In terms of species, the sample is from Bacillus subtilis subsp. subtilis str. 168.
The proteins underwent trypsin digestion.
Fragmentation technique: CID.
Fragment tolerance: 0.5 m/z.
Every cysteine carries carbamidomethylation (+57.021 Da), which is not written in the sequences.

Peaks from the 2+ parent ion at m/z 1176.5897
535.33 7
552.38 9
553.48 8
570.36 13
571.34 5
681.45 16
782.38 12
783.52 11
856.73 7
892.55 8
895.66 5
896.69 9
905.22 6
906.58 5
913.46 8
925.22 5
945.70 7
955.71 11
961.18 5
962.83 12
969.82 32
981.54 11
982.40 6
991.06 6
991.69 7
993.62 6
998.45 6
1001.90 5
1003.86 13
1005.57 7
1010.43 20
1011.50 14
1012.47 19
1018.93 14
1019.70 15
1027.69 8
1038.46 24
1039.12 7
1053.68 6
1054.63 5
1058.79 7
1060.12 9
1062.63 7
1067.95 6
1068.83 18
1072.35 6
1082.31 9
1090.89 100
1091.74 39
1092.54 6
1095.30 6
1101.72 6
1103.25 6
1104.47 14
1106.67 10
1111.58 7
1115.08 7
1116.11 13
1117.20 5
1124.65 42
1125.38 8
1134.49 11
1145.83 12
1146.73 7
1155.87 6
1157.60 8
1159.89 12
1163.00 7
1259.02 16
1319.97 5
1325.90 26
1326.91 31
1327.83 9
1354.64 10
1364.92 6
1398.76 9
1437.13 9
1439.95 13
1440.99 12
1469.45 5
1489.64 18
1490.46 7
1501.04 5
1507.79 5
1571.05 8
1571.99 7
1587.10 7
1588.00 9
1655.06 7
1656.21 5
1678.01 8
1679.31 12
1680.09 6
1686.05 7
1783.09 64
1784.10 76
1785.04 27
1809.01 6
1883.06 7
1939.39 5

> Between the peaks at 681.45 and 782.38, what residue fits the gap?
The spacing of 100.93 matches threonine (T), whose residue mass is 101.05.

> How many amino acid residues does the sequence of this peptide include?
A total of 22 residues.

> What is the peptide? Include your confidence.
TAPSNVPVFNPAFDITPHDLIS
Posterior probability: 99%
Competing matches: nothing close

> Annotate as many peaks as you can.
552.38 = b6-H2O | 570.36 = b6 | 571.34 = b6 isotope | 681.45 = y6 | 782.38 = y7 | 896.69 = b9-NH3 | 913.46 = b9 | 1010.43 = y9 or b10-NH3 | 1027.69 = b10 | 1090.89 = y20++ | 1106.67 = b11-H2O | 1124.65 = b11 | 1157.60 = y10 | 1325.90 = y12 | 1439.95 = y13 or b14-H2O | 1571.05 = b15 | 1571.99 = b15 isotope | 1686.05 = y15 | 1783.09 = y16 | 1784.10 = y16 isotope

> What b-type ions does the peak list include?
b6, b9, b10, b11 and b15.

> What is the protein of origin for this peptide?
Methylthioribose-1-phosphate isomerase (mtnA, O31662), residues 305 to 326.